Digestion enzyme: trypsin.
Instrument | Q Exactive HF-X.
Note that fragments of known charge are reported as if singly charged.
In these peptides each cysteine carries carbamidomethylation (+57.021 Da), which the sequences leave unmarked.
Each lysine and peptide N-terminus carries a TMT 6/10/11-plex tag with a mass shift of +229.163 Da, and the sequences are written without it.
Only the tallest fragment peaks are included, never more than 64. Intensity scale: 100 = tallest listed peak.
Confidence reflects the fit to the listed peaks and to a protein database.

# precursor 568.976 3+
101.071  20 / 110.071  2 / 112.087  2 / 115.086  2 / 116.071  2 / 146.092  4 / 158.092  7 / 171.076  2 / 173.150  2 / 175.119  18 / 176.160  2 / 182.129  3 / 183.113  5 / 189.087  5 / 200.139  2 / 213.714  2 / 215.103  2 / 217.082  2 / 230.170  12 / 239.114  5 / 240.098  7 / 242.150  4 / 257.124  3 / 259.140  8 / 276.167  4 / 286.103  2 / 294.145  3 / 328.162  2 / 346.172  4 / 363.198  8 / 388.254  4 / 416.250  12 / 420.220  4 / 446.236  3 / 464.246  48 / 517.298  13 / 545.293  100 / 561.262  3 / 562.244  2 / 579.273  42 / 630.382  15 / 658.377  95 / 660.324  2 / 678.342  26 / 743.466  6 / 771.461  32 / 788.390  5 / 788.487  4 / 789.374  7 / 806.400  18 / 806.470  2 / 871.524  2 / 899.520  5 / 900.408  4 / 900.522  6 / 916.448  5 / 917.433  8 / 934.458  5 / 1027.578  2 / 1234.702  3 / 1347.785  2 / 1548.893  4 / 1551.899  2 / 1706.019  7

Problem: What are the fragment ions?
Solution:
imm. Q: 101.071
imm. R-NH3: 112.087
y1-NH3: 158.092
int. TS-H2O: 171.076
y1: 175.119
int. TS: 189.087
int. VD: 215.103
int. DT: 217.082
whole tag: 230.170
int. LQ: 242.150
int. QQ: 257.124
y2-NH3: 259.140
y2: 276.167
y3-NH3: 346.172
y3: 363.198
a1: 388.254
b1: 416.250
y4-H2O: 446.236
y4: 464.246
a2: 517.298
b2: 545.293
y5-H2O: 561.262
y5-NH3: 562.244
y5: 579.273
a3: 630.382
b3: 658.377
y6: 678.342
a4: 743.466
b4: 771.461
y7-H2O: 788.390
y7-NH3: 789.374
y7: 806.400
a5: 871.524
b5: 899.520
y8-H2O: 916.448
y8-NH3: 917.433
y8: 934.458
b6: 1027.578

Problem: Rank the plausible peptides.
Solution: {"WELLQQVDTSTR": "very strong"}

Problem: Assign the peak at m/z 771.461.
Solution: m/z 771.461 is identified as b4, representing the first 4 residues (WELL), charge 1+.